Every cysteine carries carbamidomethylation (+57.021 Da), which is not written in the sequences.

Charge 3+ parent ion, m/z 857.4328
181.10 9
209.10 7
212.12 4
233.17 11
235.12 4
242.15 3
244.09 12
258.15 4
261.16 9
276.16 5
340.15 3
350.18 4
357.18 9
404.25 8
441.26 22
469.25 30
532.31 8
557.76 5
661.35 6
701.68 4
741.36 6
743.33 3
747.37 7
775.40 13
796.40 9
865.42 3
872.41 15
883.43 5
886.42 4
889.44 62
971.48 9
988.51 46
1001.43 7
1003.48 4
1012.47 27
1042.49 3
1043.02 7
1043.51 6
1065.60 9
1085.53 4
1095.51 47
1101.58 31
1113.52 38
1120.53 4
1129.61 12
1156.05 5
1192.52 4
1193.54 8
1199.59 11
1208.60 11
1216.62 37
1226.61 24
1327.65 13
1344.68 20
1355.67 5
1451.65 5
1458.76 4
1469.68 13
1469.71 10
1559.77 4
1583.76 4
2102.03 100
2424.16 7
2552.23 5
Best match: FLAHPTESETLQDLVNNEQKEK - 99%
PTMs: none
Formula: C111H176N30O40
Theoretical neutral mass: 2569.2660 Da
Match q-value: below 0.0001
Neutral mass: 2569.277 Da
Assignments:
- 209.10: internal AH
- 233.17: a2
- 235.12: internal HP
- 242.15: internal LQ
- 244.09: internal QD
- 258.15: y2-H2O
- 261.16: b2
- 276.16: y2
- 357.18: internal LQD
- 404.25: y3
- 441.26: a4
- 469.25: b4
- 532.31: y4
- 661.35: y5
- 775.40: y6
- 796.40: b7
- 865.42: b8-H2O
- 872.41: y7-NH3
- 883.43: b8
- 889.44: y7
- 971.48: y8-NH3
- 988.51: y8
- 1012.47: b9
- 1095.51: b10-H2O
- 1101.58: y9
- 1113.52: b10
- 1199.59: y10-NH3
- 1208.60: b11-H2O
- 1216.62: y10
- 1226.61: b11
- 1327.65: y11-NH3
- 1344.68: y11
- 1469.68: b13
- 2102.03: y18
- 2424.16: b21

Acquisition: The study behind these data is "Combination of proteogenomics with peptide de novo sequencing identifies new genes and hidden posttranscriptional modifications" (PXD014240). Taxonomy: Sordaria macrospora. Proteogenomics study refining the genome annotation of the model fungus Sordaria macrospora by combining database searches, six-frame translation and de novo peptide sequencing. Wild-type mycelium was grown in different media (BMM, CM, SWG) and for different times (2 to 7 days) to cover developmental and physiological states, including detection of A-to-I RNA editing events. The sample: strain: R19027 (wild type); genotype: wild type; genome: PRJNA391581; material: mycelium; time: 7 days; medium: BMM liquid medium; method: trypsin digestion, pH 8. Cleavage enzyme: trypsin.